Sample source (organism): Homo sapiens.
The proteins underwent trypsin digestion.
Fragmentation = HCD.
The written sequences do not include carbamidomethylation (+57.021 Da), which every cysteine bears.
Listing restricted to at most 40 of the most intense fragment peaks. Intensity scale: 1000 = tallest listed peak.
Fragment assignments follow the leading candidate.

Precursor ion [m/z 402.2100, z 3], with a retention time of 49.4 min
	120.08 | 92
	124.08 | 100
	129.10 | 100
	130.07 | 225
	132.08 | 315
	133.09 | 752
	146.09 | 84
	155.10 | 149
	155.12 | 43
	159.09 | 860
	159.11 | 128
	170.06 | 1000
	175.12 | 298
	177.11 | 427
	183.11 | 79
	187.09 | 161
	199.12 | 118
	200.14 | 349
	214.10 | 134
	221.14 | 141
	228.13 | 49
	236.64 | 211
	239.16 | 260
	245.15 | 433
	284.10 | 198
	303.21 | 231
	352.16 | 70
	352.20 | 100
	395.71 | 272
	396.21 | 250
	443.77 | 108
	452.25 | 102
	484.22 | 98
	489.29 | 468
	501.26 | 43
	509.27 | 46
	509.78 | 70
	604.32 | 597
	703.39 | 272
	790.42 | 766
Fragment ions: 175.12 y1 +R; 303.21 y2 +K; 489.29 y3 +W; 245.15 y3++; 604.32 y4 +D; 703.39 y5 +V; 352.20 y5++; 790.42 y6 +S; 395.71 y6++; 452.25 y7++ +L; 236.64 y3-NH3++; 284.10 b2-H2O; 484.22 b4-H2O; 396.21 parent-H2O+++; 159.09 immonium W
Possible identities:
1. WN[+0.9840]LSVDWKR (confidence 0.50)
2. WNLSVDWKR isolated at M+1 (confidence 0.50)
A deamidated peptide is hard to tell from a heavier isotope of the unmodified one.
From protein: Parathyroid hormone 2 receptor (PTH2R, P49190) | Position in protein: 431-439